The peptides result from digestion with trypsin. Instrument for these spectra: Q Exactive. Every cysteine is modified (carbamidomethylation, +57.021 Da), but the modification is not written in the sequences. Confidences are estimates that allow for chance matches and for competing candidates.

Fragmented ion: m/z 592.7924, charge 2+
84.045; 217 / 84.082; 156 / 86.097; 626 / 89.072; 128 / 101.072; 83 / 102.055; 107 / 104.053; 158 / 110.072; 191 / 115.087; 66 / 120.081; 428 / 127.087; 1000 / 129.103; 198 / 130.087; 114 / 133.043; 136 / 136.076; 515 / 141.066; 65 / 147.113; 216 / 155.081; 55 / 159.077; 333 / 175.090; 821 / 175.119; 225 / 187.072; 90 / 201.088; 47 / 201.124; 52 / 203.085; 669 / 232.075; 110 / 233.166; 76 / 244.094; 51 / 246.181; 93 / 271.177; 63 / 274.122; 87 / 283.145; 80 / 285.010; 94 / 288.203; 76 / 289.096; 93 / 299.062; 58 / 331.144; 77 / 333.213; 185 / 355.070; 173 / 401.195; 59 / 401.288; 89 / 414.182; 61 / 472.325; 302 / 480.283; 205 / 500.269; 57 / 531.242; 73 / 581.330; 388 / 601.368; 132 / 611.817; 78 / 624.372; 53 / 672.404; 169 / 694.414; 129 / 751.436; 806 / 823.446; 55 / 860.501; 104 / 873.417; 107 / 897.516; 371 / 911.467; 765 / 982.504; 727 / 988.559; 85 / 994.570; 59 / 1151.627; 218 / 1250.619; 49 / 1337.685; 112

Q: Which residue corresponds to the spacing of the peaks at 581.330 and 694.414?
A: A residue mass of 113.084, that of leucine or isoleucine (L/I), matches the observed gap of 113.084.

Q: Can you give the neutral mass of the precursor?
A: 1183.570 Da, found by subtracting 1.00728 from the m/z and multiplying the difference by 2.

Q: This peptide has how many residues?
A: The peptide is 11 residues long.

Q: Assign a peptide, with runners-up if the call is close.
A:
  AMACGLTFSVK [0.99]

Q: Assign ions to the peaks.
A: 147.113 = y_1 +K | 246.181 = y_2 +V | 333.213 = y_3 +S | 480.283 = y_4 +F | 581.330 = y_5 +T | 694.414 = y_6 +L | 751.436 = y_7 +G | 911.467 = y_8 +C | 982.504 = y_9 +A | 203.085 = b_2 +AM | 274.122 = b_3 +A | 129.103 = y_1-H2O | 130.087 = y_1-NH3 | 175.090 = a_2 | 232.075 = internal AC | 289.096 = internal ACG | 331.144 = internal CGL | 84.082 = immonium K-NH3 | 86.097 = immonium L/I | 104.053 = immonium M | 120.081 = immonium F | 133.043 = immonium C(cam)

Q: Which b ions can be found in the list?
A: b2 and b3.

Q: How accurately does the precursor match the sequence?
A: -2.3 ppm, based on a calculated m/z of 592.7938.

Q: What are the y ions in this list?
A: y1, y2, y3, y4, y5, y6, y7, y8 and y9.

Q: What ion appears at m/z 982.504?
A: m/z 982.504 corresponds to y_9, i.e. the last 9 residues (ACGLTFSVK), charge 1+.